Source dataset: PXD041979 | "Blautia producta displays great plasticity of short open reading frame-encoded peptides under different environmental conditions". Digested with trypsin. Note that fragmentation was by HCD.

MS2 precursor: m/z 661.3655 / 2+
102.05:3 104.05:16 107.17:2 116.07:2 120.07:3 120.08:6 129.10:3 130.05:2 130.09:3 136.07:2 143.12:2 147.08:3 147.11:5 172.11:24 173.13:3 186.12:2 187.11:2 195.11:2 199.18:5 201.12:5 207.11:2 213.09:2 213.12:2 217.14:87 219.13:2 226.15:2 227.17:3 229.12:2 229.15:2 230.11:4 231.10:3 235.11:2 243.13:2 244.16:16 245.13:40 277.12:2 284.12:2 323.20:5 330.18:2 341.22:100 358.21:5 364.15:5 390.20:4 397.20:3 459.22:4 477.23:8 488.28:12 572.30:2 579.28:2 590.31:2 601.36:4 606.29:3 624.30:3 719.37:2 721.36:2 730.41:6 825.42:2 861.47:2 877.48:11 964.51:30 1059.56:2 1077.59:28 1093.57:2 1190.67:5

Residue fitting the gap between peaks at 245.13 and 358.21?
The gap amounts to 113.08; the matching residue is leucine or isoleucine (L/I) at residue mass 113.08.

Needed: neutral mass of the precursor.
That works out to 1320.716 Da: (m/z − 1.00728) × 2.

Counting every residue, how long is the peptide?
Length: 11 residues.

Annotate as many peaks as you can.
147.11 is y(1), 244.16 is y(2), 341.22 is y(3), 488.28 is y(4), 601.36 is y(5), 730.41 is y(6), 877.48 is y(7), 964.51 is y(8), 1077.59 is y(9), 1190.67 is y(10), 245.13 is b(2), 358.21 is b(3), 721.36 is b(6), 129.10 is y(1)-18, 130.09 is y(1)-17, 226.15 is y(2)-18, 323.20 is y(3)-18, 217.14 is a(2), 173.13 is int LS-28, 195.11 is int PP, 199.18 is int LL-28, 201.12 is int LS, 207.11 is int SF-28, 227.17 is int LL, 235.11 is int SF, 243.13 is int EL, 277.12 is int FE, 364.15 is int SFE, 390.20 is int FEL, 477.23 is int LSFE, 102.05 is Imm-E, 104.05 is Imm-M, 120.08 is Imm-F

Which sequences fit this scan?
MLLSFELFPPK [near certain]

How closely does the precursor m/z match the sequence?
Calculated m/z: 661.3649; error: +1.0 ppm.